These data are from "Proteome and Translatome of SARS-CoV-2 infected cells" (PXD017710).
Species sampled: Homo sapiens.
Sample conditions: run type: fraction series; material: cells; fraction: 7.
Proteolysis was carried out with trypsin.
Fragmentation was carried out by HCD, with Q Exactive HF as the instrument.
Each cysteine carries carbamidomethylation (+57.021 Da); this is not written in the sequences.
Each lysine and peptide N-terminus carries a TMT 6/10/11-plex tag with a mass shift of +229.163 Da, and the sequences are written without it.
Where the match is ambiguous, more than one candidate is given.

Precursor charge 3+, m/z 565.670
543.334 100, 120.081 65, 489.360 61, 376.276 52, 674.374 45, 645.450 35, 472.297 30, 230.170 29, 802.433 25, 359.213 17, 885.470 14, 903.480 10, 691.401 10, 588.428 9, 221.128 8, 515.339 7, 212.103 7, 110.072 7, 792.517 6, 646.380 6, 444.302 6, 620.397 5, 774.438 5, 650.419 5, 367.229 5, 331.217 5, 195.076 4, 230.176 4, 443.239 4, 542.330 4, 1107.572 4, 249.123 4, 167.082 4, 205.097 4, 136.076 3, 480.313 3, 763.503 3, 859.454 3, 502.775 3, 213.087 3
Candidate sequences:
* ELAMQTFGVLK | near certain
Modified residues: only the fixed ones | Theoretical neutral mass: 1693.9843 Da | Matched intensity: 88% | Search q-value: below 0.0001 | Protein: ATP-dependent RNA helicase DDX18 (DDX18, Q9NVP1) | Precursor neutral mass: 1693.988 Da
Peak annotations: Imm-F at 120.08, int FG at 205.10, int TF-CO at 221.13, tag ion at 230.17, int TF at 249.12, a(1) at 331.22, b(1) at 359.21, y(1) at 376.28, a(2) at 444.30, b(2) at 472.30, y(2) at 489.36, a(3) at 515.34, b(3) at 543.33, y(3) at 588.43, y(4) at 645.45, a(4) at 646.38, b(4) at 674.37, a(5) at 774.44, y(5) at 792.52, b(5) at 802.43, b(6)-H2O at 885.47, b(6) at 903.48, b(8) at 1107.57